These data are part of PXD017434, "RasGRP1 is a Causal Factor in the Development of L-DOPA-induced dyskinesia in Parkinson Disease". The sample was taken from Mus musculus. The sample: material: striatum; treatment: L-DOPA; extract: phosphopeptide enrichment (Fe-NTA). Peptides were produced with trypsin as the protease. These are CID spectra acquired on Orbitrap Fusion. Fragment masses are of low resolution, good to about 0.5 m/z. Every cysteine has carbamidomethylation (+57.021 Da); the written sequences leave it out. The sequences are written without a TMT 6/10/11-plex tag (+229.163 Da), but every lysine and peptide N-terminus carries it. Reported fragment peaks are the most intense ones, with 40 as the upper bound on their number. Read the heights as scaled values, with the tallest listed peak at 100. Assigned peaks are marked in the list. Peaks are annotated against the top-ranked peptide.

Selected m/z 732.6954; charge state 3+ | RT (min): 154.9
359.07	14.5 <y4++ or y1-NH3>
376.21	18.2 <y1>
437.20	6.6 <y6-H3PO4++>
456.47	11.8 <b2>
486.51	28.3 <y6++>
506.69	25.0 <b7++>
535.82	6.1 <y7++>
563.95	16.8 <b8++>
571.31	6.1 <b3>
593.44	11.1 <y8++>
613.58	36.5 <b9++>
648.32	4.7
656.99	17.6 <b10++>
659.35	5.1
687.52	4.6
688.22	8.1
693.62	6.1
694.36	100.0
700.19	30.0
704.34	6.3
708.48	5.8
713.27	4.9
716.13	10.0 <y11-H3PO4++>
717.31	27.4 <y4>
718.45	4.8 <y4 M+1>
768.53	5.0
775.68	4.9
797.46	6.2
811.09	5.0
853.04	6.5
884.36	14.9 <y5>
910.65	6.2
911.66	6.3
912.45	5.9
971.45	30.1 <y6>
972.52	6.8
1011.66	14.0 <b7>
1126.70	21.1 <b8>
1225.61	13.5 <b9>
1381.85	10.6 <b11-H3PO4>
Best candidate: LLDPEDVDVSS(+79.97)PDEK 0.98
Error: -0.4 ppm; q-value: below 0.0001; Measured neutral mass: 2195.064 Da